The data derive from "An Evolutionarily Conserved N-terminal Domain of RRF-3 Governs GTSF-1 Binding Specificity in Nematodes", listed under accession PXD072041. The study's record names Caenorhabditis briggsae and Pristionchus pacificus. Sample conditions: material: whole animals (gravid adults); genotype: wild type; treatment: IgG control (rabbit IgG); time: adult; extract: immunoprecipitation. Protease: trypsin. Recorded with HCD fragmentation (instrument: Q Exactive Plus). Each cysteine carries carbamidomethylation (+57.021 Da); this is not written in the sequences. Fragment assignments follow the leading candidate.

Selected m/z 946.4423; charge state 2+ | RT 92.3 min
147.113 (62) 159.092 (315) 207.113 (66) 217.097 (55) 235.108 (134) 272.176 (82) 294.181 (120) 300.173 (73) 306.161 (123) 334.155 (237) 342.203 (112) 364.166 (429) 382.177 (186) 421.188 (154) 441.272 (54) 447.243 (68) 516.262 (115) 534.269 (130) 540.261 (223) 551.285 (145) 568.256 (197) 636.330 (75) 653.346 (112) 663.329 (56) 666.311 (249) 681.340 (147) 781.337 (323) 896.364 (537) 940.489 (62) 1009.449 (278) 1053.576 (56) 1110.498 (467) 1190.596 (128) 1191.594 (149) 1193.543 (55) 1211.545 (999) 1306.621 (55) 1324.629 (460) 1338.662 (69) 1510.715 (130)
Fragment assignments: 147.11: y1+ | 294.18: y2+ | 551.29: y4+ | 666.31: y5+ | 781.34: y6+ | 896.36: y7+ | 1009.45: y8+ | 1110.50: y9+ | 1211.55: y10+ | 1324.63: y11+ | 1510.72: y12+ | 235.11: b2+ | 382.18: b3+ | 568.26: b4+ | 681.34: b5+ | 1193.54: y10-H2O+ | 1306.62: y11-H2O+ | 217.10: b2-H2O+ | 364.17: b3-H2O+ | 663.33: b5-H2O+ | 207.11: a2+ | 540.26: a4+ | 653.35: a5+ | 272.18: internal-WL-CO | 300.17: internal-WL | 306.16: internal-FW-CO | 334.16: internal-FW | 421.19: internal-SFW | 447.24: internal-FWL | 534.27: internal-SFWL | 159.09: imm. W
Sequence: FSFWLTTIDN(deam)DQEFK
Chance of being right: 0.99
Cleavages seen: 12 of 14
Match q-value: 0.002
Species: Pristionchus pacificus
Measured neutral mass: 1890.870 Da
Residues the ladder does not order: F1-S2, Q12-E13